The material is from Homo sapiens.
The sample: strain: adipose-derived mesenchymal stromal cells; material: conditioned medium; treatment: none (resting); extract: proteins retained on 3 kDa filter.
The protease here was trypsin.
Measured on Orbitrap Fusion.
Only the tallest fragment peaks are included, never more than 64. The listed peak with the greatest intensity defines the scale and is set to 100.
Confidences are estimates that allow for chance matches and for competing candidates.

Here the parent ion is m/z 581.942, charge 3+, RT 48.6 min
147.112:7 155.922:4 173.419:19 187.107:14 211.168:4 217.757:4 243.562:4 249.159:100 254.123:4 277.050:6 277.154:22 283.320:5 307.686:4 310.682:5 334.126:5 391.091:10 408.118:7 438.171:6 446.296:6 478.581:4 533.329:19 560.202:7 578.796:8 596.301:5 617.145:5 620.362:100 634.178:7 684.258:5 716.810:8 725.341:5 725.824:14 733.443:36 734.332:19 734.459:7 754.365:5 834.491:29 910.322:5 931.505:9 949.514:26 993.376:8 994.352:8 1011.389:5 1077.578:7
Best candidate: YIC[+58.0055]DNQDTISSK[+58.0055]LK
Assignment confidence: medium
Other contenders: YIC[+58.0055]DNQDTISSKLK[+58.0055] - very low
Neutral mass: 1742.804 Da
Labelled peaks under the best match: 620.362 y5, 249.159 a2, 733.443 y6, 834.491 y7, 949.514 y8, 277.154 b2, 734.332 y12++, 533.329 y4, 725.824 y12-NH3++, 391.091 internal C[+58.0055]DN, 931.505 y8-H2O, 994.352 b8-NH3, 147.112 y1, 1077.578 y9, 438.171 b3, 277.050 internal C[+58.0055]D, 446.296 y3, 910.322 b7, 310.682 y5++